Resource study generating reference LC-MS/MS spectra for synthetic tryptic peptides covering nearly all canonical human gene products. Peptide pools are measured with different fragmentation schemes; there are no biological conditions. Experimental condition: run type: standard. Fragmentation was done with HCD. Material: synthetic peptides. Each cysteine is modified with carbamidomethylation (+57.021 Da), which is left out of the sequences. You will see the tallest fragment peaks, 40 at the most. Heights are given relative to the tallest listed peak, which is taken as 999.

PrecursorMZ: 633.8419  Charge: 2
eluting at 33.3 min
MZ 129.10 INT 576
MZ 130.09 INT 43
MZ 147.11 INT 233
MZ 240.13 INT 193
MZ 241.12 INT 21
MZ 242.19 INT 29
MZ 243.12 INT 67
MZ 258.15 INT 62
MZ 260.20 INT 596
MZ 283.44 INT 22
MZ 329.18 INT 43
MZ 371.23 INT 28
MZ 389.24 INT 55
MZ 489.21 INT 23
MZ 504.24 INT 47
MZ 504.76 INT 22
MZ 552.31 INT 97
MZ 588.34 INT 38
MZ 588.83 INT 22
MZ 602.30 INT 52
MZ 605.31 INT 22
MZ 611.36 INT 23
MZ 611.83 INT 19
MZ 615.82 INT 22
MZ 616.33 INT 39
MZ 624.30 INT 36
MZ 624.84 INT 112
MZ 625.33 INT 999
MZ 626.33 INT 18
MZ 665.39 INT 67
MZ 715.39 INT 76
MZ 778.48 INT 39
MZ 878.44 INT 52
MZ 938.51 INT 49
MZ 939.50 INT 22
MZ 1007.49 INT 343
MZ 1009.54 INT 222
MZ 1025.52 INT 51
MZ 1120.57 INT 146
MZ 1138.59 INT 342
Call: KEACLLYEIK (very high, 99%)
Formula: C57H95N13O17S | Calculated mass: 1265.6690 Da | Mass error: +0.2 ppm | Share of listed intensity explained: 91% | Backbone bonds with an ion: 9 of 9 | Observed mass: 1265.669 Da
Peak assignments: 147.11 = y1 | 260.20 = y2 | 389.24 = y3 | 552.31 = y4 | 665.39 = y5 | 778.48 = y6 | 938.51 = y7 | 1009.54 = y8 | 1138.59 = y9 | 258.15 = b2 | 329.18 = b3 | 489.21 = b4 | 602.30 = b5 | 715.39 = b6 | 878.44 = b7 | 1007.49 = b8 | 504.24 = b8^2 | 1120.57 = b9 | 129.10 = y1-H2O | 130.09 = y1-NH3 | 242.19 = y2-H2O | 371.23 = y3-H2O | 240.13 = b2-H2O | 241.12 = b2-NH3 | 624.84 = parent-H2O^2 | 625.33 = parent-NH3^2